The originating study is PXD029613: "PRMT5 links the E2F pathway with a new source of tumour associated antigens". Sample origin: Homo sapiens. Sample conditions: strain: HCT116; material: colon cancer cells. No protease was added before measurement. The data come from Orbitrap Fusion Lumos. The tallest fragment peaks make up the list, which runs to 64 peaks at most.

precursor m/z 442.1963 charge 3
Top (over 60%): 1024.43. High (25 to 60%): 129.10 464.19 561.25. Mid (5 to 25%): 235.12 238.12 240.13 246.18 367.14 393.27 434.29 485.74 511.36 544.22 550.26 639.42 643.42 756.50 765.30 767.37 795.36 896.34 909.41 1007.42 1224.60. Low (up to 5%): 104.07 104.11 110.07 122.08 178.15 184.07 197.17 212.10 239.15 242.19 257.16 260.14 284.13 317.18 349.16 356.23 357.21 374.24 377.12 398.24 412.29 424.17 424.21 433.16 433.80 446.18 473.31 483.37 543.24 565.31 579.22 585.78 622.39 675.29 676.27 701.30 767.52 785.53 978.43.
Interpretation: KMWDPHNDPNA
Probability correct: 99%
Modifications: none; Chemical formula: C57H81N17O18S; Calculated mass: 1323.5666 Da; Intensity explained: 42%; Backbone bonds with an ion: 5 of 10; From protein: U1 small nuclear ribonucleoprotein 70 kDa (SNRNP70, P08621); Residues: 87-97; Observed mass: 1323.567 Da
Fragment matches:
immonium H	110.07
b2	260.14
y3-NH3	284.13
internal-PHN	349.16
internal-HND	367.14
internal-MWD	433.16
internal-DPHN	464.19
b4-H2O	543.24
b4-NH3	544.22
b4	561.25
internal-PHNDPN	675.29
a6	767.37
b6	795.36
b7	909.41
b8	1024.43
Probable co-eluting peptide: KLGLVQKV, 2+, precursor 442.80. Ions: b2 242.19, y2 246.18, y3 374.24, b4 412.29, y4 473.31, b5 511.36, b6 639.42, y6 643.42, y7 756.50, b7 767.52